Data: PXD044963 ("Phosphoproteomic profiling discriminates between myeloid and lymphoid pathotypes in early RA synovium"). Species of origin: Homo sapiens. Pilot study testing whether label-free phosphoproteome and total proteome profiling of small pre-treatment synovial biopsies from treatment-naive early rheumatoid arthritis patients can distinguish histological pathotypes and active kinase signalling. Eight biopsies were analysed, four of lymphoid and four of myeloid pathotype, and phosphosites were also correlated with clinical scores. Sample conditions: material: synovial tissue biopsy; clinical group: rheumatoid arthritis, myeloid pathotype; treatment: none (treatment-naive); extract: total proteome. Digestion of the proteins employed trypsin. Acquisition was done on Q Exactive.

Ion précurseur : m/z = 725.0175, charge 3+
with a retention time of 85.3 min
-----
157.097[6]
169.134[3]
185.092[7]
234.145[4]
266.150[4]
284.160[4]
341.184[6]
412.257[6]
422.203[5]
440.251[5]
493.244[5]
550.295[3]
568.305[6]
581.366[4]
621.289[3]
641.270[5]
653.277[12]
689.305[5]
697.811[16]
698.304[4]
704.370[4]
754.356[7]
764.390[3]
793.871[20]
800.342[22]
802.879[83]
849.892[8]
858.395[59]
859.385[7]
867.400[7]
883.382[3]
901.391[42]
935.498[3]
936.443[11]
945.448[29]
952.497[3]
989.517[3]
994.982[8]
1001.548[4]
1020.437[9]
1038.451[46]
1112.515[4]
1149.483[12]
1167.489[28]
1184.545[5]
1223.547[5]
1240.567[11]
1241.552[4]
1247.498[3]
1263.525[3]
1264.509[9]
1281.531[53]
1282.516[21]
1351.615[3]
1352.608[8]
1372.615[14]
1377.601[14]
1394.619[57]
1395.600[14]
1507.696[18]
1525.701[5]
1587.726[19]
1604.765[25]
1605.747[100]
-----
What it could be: {"SPVGVQ[Deamidated]PILNEHTFC[Carbamidomethyl]AGMSK": "confident"}
Modifications: deamidation on Q6 and carbamidomethylation on C15 | Molecular formula: C94H149N25O30S2 | Monoisotopic mass: 2172.0344 Da | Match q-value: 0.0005 | Taxon: Homo sapiens
Identified fragments:
157.10  a2
185.09  b2
234.15  y2
266.15  b3-H2O
284.16  b3
341.18  b4
412.26  a5
422.20  y4
440.25  b5
493.24  y5
641.27  y11 2+
653.28  y6
689.31  y12-NH3 2+
697.81  y12 2+
704.37  int PILNEH
754.36  y13 2+
793.87  y14-H2O 2+
800.34  y7
802.88  y14 2+
858.40  y15-H2O 2+
867.40  y15 2+
883.38  y8-H2O
901.39  y8
936.44  y17-H2O 2+
945.45  y17 2+
994.98  y18 2+
1020.44  y9-H2O
1038.45  y9
1149.48  y10-H2O
1167.49  y10
1263.53  y11-H2O
1264.51  y11-NH3
1281.53  y11
1377.60  y12-NH3
1394.62  y12
1507.70  y13
1587.73  y14-NH3
1604.77  y14